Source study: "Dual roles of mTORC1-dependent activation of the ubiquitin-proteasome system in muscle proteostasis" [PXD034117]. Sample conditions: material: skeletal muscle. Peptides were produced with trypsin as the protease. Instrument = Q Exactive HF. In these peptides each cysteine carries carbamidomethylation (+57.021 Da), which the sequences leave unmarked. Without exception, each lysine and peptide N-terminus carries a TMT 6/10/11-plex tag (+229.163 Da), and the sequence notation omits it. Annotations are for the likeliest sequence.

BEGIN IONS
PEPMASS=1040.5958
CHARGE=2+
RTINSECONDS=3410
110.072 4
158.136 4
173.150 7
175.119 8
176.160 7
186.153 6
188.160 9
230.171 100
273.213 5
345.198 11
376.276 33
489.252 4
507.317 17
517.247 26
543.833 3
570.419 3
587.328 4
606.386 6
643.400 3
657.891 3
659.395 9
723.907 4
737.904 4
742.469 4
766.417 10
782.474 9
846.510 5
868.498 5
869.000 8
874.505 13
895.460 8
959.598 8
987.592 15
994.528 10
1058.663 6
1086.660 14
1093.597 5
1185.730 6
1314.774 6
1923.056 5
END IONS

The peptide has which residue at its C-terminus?
It is lysine (K).

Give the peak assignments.
ion	m/z
y1	376.28
y2	507.32
y3	606.39
y4	766.42
y5	895.46
y6	994.53
y7	1093.60
y9^2	782.47
y11^2	868.50
b1	345.20
b3	517.25
b4	874.51
b5	987.59
b6	1086.66
b6^2	543.83
b7	1185.73
b8	1314.77
b8^2	657.89
b9^2	737.90
a3	489.25
a4	846.51
a5	959.60
a6	1058.66
int(KLV)	570.42
int(GDKL)	643.40
intact tag	230.17
y11^2 13C	869.00

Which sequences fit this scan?
DGDKLVVECVMK
Confidence: firm